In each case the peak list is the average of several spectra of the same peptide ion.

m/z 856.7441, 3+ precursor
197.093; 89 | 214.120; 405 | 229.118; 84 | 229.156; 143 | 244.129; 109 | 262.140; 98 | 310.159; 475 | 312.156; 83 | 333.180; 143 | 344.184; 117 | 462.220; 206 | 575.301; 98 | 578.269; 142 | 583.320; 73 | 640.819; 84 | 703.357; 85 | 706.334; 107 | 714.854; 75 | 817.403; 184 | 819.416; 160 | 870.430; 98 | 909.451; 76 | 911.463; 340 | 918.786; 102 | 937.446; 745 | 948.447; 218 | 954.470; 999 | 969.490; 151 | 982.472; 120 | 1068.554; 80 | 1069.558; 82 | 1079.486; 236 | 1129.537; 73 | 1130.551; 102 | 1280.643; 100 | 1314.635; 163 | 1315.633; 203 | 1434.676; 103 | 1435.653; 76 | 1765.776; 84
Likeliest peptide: VNVGDTLCIVEAM(+15.99)KMMNQIEADK
How sure: fairly high, 85%
Next best: anything else - very low, 15%
Modified residues: oxidation on M13
Chemical formula: C106H182N28O37S4
Calculated monoisotopic mass: 2567.2104 Da
Bond coverage: 9 of 22
Protein match: Biotin carboxyl carrier protein of acetyl-CoA carboxylase (accB, P0ABD8)
Protein's organism: Escherichia coli
Residues whose order the peaks leave open: V1-N2, V3-K14, D22-K23
Marked peaks:
  262.14 y2
  333.18 y3
  462.22 y4
  575.30 y5
  703.36 y6
  817.40 y7
  948.45 y8
  1079.49 y9
  214.12 b2
  244.13 y2-H2O
  197.09 b2-NH3

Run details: Source organism: Escherichia coli. MS2 fragmentation method: HCD.